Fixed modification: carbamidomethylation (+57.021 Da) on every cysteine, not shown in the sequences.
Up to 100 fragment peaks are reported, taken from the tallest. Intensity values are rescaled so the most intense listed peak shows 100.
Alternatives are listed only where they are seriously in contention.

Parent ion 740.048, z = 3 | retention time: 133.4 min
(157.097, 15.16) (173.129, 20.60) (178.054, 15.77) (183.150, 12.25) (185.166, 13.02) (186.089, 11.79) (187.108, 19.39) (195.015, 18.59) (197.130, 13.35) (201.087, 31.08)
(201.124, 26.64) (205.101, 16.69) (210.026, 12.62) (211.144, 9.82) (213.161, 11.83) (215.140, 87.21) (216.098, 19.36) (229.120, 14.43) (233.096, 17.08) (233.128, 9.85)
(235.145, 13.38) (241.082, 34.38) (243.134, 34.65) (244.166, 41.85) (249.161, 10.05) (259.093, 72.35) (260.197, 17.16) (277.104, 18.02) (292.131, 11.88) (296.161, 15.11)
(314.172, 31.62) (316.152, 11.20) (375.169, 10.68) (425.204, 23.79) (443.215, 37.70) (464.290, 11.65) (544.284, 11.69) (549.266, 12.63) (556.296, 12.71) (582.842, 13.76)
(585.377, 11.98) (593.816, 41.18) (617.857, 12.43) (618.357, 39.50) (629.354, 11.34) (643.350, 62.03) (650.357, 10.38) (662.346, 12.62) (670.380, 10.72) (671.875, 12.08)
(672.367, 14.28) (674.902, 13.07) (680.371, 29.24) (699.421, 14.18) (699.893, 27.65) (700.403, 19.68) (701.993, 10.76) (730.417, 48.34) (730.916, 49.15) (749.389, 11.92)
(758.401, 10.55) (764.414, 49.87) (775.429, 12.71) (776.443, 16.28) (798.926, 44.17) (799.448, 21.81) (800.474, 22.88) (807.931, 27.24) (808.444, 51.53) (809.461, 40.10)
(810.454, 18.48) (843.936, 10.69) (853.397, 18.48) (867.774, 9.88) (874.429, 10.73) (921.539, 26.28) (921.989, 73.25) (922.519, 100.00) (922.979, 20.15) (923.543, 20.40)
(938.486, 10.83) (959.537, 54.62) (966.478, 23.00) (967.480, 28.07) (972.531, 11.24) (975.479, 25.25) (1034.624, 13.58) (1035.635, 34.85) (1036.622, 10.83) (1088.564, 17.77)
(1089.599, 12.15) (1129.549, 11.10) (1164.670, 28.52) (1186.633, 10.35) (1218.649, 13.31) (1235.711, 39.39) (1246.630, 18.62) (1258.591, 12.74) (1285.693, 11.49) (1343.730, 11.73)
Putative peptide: VGPQDKPLHDVVIESIDVEE, probability 99%
Modifications: none; Elemental formula: C97H156N24O35; Monoisotopic mass: 2217.1165 Da; Share of listed intensity explained: 22%; Bond coverage: 10 of 19; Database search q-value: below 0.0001; Protein's organism: Staphylococcus aureus; Neutral mass: 2217.122 Da
Explained peaks:
m/z 157.097: b2
m/z 259.093: y2-H2O
m/z 277.104: y2
m/z 314.172: DVV internal
m/z 316.152: SID internal
m/z 544.284: b10++
m/z 593.816: b11++
m/z 643.350: b12++
m/z 699.893: b13++
m/z 764.414: b14++
m/z 798.926: b15-H2O++
m/z 807.931: b15++
m/z 921.989: b17++
m/z 972.531: b9
m/z 1186.633: b11
m/z 1285.693: b12

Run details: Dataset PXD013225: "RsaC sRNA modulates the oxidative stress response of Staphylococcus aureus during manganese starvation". Taxonomy: Staphylococcus aureus. The sample: material: cytoplasmic proteins; method: label-free nanoLC-MS/MS. Peptides were generated by digestion with trypsin.